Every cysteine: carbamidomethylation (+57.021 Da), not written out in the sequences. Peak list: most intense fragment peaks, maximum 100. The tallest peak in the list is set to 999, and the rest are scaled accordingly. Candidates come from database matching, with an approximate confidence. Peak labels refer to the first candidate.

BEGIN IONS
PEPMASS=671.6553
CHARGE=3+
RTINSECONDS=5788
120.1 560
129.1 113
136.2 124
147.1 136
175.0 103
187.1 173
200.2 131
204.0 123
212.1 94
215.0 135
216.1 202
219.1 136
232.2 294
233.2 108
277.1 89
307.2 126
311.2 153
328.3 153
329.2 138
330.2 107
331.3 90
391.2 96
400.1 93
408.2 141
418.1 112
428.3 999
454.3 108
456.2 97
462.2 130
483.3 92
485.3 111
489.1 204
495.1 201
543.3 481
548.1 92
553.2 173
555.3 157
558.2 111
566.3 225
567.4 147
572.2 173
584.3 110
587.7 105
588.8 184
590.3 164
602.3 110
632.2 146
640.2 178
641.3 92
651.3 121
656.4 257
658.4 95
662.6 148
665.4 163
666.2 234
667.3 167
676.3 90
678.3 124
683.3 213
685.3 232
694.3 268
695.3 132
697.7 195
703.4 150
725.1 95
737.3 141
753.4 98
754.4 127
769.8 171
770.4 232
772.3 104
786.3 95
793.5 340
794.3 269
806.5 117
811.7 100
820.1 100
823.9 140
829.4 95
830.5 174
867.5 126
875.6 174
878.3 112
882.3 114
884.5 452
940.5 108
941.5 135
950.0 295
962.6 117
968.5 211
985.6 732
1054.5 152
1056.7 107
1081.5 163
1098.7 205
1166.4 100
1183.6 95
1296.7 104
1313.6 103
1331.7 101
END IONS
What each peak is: immonium F at 120.1, y1-H2O at 129.1, y1 at 147.1, b2 at 200.2, y2 at 307.2, b3 at 328.3, y3-NH3 at 391.2, y3 at 408.2, b5 at 456.2, y4 at 495.1, y5 at 566.3, b6 at 584.3, y6-H2O at 676.3, b7 at 683.3, y6 at 694.3, y6 M+1 at 695.3, y7 at 793.5, b8 at 830.5, y8 at 940.5, y9 at 1054.5, y10 at 1183.6
Peptide call: QAQAGQVFENFVQASTCK
Est. probability: 99%
Modified residues: only the fixed ones
Intensity explained: 22%
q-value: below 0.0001
Source protein: [F-actin]-monooxygenase MICAL2 (MICAL2, O94851)
Location: 9-26
Species: Homo sapiens
Neutral mass: 2011.944 Da
Residues the ladder does not order: Q1-A2, A4-G5

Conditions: Taxon: Homo sapiens. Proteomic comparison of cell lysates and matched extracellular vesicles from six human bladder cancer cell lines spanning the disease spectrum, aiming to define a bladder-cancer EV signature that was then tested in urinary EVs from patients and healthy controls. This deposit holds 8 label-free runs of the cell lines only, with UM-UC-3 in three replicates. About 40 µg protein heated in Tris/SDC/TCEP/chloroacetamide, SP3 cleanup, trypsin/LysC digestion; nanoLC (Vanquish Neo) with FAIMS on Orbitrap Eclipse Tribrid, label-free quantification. The protease used was trypsin. Instrument and fragmentation method: Orbitrap Eclipse, HCD. Expect fragment mass errors of up to 0.5 m/z.